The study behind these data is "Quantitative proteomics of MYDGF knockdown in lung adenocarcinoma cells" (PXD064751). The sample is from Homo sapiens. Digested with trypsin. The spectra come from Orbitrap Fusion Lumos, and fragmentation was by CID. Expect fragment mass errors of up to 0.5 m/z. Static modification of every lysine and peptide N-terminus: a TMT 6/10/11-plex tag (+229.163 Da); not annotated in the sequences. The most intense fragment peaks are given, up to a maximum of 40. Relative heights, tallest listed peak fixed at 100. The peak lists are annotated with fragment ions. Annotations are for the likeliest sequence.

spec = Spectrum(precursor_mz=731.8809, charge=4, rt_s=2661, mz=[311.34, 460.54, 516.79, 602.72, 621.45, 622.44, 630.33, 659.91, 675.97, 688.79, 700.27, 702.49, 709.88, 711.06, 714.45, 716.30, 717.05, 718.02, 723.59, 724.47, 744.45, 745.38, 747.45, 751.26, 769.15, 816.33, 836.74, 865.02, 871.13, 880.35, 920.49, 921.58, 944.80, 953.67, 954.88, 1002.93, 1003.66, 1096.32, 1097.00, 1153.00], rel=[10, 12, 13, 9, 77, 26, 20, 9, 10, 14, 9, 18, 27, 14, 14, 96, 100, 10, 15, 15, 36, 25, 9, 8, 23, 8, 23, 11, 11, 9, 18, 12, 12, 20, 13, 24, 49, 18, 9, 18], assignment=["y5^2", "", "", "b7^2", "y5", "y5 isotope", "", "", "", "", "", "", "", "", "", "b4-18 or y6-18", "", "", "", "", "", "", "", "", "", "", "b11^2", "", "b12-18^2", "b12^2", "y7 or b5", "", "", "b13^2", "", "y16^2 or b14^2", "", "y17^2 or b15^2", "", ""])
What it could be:
1) EFIDWM[Oxidation]HLEPQSM[Oxidation]VWLPVLHR	0.98
PTMs: oxidation on M6 and oxidation on M13; Formula: C133[13C]4H203N32[15N]O34S2; Calculated mass: 2923.4716 Da; Protein's organism: Homo sapiens; Observed mass: 2923.494 Da